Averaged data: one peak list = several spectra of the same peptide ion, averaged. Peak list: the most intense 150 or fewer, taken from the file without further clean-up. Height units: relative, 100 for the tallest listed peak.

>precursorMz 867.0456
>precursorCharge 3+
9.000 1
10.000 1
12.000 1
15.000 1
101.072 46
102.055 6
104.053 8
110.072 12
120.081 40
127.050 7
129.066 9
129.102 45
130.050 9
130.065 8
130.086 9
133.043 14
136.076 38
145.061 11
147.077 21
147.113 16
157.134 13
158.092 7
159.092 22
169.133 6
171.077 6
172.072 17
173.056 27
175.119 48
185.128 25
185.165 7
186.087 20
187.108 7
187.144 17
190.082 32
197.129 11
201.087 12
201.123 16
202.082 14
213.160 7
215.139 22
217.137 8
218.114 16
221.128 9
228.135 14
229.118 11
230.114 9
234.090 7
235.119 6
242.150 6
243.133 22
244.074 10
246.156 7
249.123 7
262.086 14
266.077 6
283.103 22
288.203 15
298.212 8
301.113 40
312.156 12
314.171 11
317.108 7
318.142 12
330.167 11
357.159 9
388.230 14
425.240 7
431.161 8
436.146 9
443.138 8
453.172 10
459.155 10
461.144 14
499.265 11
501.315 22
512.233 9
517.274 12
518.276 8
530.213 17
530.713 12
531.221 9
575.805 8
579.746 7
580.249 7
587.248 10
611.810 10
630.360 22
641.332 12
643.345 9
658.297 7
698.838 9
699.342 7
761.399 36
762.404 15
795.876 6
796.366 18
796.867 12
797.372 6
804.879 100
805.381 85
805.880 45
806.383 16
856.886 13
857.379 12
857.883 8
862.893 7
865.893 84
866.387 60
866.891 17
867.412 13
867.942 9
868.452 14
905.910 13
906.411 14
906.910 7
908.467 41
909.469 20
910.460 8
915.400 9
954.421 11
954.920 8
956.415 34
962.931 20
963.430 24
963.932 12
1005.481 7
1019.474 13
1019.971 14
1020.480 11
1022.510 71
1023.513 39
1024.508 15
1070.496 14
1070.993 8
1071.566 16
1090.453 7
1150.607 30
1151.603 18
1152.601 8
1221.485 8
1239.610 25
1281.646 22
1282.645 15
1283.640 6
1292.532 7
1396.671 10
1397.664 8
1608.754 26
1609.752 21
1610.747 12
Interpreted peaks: 175.119: y1+ +R, 288.203: y2+ +L, 501.315: y4+ +NV, 630.360: y5+ +E, 761.399: y6+ +M, 908.467: y7+ +F, 1022.510: y8+ +N, 1150.607: y9+ +K, 575.805: y9++, 1281.646: y10+ +M, 641.332: y10++, 1396.671: y11+ +D, 698.838: y11++, 1608.754: y13+ +PD, 804.879: y13++, 905.910: y15++ +SD, 962.931: y16++ +N, 1019.474: y17++ +L, 173.056: b2+ +DG, 301.113: b3+ +Q, 461.144: b4+ +C(+57.02), 158.092: y1-NH3+, 1005.481: y8-NH3+, 795.876: y13-H2O++, 796.366: y13-NH3++, 954.421: y16-NH3++, 283.103: b3-H2O+, 443.138: b4-H2O+, 145.061: a2+, 185.165: internal-VL-CO, 186.087: internal-GQ, 187.144: internal-TL-CO, 197.129: internal-TL-H2O, 202.082: internal-NS, 213.160: internal-VL, 215.139: internal-TL, 228.135: internal-LN, 234.090: internal-C(+57.02)T-CO, 244.074: internal-C(+57.02)T-H2O, 262.086: internal-C(+57.02)T, 317.108: internal-NSD, 459.155: internal-PDDM, 587.248: internal-PDDMK, 101.072: Imm-Q, 102.055: Imm-E, 104.053: Imm-M, 120.081: Imm-F, 133.043: Imm-C(cam), 699.342: y11++ isotope, 762.404: y6+ isotope, 796.867: y13-NH3++ isotope, 797.372: y13-NH3++ 2nd isotope, 805.381: y13++ isotope, 805.880: y13++ 2nd isotope, 806.383: y13++ 3rd isotope, 906.411: y15++ isotope, 906.910: y15++ 2nd isotope, 909.469: y7+ isotope, 910.460: y7+ 2nd isotope, 954.920: y16-NH3++ isotope, 963.430: y16++ isotope, 963.932: y16++ 2nd isotope, 1019.971: y17++ isotope, 1020.480: y17++ 2nd isotope, 1023.513: y8+ isotope, 1024.508: y8+ 2nd isotope, 1151.603: y9+ isotope, 1152.601: y9+ 2nd isotope, 1282.645: y10+ isotope, 1283.640: y10+ 2nd isotope, 1397.664: y11+ isotope, 1609.752: y13+ isotope, 1610.747: y13+ 2nd isotope
Potential peptides: {"DGQC(+57.02)TLNSDPDDMKNFMENVLR": "very strong"}
Formula: C105H167N31O40S3; Protein: Putative lipoprotein AcfD homolog (yghJ, P0CK95); Protein positions: 588-609; Protein's organism: Escherichia coli; Order not fixed by the main ion series: D1-G2, S8-D9, P10-D11, N19-V20

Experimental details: The sample was taken from Escherichia coli. MS/MS fragmentation: HCD.